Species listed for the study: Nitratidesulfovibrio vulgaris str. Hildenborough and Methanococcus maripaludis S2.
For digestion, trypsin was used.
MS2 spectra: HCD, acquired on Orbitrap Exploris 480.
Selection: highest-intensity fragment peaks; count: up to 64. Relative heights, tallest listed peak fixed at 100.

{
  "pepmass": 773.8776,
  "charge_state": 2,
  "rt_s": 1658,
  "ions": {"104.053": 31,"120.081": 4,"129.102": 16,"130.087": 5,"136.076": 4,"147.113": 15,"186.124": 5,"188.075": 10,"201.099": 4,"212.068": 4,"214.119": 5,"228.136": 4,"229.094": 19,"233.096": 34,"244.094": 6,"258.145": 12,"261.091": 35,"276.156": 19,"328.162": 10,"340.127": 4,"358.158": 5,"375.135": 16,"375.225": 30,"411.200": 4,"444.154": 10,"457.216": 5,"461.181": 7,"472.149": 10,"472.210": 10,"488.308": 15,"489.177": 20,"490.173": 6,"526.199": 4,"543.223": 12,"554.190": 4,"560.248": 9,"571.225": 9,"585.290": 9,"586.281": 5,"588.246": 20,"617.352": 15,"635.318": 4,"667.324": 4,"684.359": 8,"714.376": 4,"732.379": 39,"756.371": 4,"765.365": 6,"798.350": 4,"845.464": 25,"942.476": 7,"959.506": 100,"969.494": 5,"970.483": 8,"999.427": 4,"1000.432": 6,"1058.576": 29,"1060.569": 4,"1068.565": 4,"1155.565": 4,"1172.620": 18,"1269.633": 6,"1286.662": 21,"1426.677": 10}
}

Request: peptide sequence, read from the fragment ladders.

The neutral mass calculated from the precursor m/z 773.8776 and charge 2+ is 1545.741 Da.

From a start of water plus a proton (19.018), the y ions read from the C-terminal end:
y1 147.113: +128.095 = K
y2 276.156: +129.043 = E
y3 375.225: +99.069 = V
y4 488.308: +113.083 = L/I
y5 617.352: +129.044 = E
y6 732.379: +115.027 = D
y7 845.464: +113.085 = L/I
y8 959.506: +114.042 = N
y9 1058.576: +99.070 = V
y10 1172.620: +114.044 = N
y11 1286.662: +114.042 = N
Gap between the last y ion and the whole peptide (MH+): 260.09 = a gap (could be E + M, in either order)

b ladder, read from the N-terminal end, beginning with a proton (1.007):
b2 261.091: +260.084 = a gap (could be E + M, in either order)
b3 375.135: +114.044 = N
b4 489.177: +114.042 = N
b5 588.246: +99.069 = V

Result: [260.084]NNVNLDELVEK, incomplete where a mass is shown. Any L could be I.

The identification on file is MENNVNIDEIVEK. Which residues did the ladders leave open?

Gap 260.084 -> ME (260.083)
Calculated mass 1545.734 Da; observed 1545.741 Da.

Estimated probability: 0.99
Assigned peaks: {"104.053": "M immonium", "129.102": "y1-H2O", "130.087": "y1-NH3", "147.113": "y1", "186.124": "internal NV-CO", "201.099": "internal NN-CO", "214.119": "internal NV", "228.136": "internal NI", "229.094": "internal NN", "233.096": "a2", "244.094": "internal EN", "258.145": "y2-H2O", "261.091": "b2", "276.156": "y2", "328.162": "internal NNV", "375.135": "b3", "375.225": "y3", "461.181": "a4", "472.149": "b4-NH3", "488.308": "y4", "489.177": "b4", "560.248": "a5", "571.225": "b5-NH3", "588.246": "b5", "617.352": "y5", "635.318": "y11-NH3++", "732.379": "y6", "765.365": "precursor-NH3++", "798.350": "b7-NH3", "845.464": "y7", "942.476": "y8-NH3", "959.506": "y8", "1058.576": "y9", "1172.620": "y10", "1269.633": "y11-NH3", "1286.662": "y11"}